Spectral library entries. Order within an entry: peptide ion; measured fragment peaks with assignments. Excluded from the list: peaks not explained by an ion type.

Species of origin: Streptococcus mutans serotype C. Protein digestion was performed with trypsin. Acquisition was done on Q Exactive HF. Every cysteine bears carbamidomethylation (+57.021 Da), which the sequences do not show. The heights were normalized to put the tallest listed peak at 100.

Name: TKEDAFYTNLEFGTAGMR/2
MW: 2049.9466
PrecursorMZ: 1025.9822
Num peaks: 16
175.12 11 y1
230.15 15 b2
359.19 10 b3
474.22 9 b4
592.28 11 y6
692.32 12 b6
739.35 29 y7
868.39 13 y8
981.48 25 y9
1095.52 29 y10
1196.56 83 y11
1359.64 100 y12
1506.71 61 y13
1577.72 14 y14
1692.75 16 y15
1821.79 37 y16
Reliability: 99%